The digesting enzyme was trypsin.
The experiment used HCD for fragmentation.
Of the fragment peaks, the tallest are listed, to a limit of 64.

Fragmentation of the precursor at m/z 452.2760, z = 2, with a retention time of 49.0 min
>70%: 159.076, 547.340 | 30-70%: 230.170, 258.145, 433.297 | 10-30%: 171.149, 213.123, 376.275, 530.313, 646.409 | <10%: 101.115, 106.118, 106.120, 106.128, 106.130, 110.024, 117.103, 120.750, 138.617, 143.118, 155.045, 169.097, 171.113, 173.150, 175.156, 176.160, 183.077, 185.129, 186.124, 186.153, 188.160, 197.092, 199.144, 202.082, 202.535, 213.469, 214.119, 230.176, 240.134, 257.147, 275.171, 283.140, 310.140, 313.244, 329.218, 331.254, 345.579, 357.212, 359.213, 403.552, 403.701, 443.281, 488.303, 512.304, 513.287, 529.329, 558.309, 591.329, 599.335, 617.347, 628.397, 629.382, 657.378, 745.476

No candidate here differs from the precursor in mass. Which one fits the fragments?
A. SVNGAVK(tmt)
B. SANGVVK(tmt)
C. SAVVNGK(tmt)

Candidate C. Matched ions (b and y): 1 for A, 3 for B and 8 for C.

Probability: 0.98
Matched peaks:
- 143.118: AV-28 internal
- 159.076: b2
- 171.113: AV internal
- 171.149: VV-28 internal
- 186.124: VN-28 internal
- 199.144: VV internal
- 214.119: VN internal
- 230.170: tag ion
- 240.134: b3-18
- 258.145: b3
- 329.218: a4
- 357.212: b4
- 376.275: y1
- 433.297: y2
- 529.329: y3-18
- 530.313: y3-17
- 547.340: y3
- 628.397: y4-18
- 629.382: y4-17
- 646.409: y4
- 745.476: y5